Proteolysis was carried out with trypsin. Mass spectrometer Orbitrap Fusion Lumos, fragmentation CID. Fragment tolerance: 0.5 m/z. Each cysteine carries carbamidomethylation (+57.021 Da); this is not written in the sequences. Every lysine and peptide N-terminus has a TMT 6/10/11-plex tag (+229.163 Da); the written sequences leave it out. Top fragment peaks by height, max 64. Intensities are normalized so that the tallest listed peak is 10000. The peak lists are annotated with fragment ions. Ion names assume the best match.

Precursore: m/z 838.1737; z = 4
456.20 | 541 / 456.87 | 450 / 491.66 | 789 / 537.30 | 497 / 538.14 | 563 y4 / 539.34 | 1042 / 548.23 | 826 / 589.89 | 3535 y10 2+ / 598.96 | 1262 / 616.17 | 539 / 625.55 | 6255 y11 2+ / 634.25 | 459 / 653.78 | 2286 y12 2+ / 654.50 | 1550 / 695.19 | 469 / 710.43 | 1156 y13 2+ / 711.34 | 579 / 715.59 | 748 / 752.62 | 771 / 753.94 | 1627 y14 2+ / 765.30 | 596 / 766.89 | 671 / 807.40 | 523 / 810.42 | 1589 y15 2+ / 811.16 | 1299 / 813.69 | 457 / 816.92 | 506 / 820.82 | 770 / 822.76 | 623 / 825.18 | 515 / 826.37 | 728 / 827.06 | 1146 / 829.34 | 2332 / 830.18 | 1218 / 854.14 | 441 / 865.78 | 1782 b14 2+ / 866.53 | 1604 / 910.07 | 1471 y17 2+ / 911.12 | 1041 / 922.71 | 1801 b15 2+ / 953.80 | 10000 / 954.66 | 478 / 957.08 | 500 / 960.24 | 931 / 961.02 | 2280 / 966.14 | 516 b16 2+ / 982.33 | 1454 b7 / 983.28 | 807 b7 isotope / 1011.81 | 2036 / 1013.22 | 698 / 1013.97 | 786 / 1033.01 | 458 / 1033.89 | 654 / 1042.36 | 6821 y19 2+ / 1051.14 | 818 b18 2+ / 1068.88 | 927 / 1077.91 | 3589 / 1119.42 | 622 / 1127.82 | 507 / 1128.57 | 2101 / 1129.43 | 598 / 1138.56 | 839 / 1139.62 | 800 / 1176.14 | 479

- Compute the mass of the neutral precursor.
  3348.666 Da, found by subtracting 1.00728 from the m/z and multiplying the difference by 4.

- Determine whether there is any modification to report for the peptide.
  None.

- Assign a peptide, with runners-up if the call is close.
  CGDYEGALTAYTQALSLGATPQDQAILHR
Posterior probability: 0.99
Next best: none

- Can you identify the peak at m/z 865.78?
  The ion b14 2+ gives the peak at m/z 865.78; it corresponds to the first 14 residues (CGDYEGALTAYTQA), charge 2+.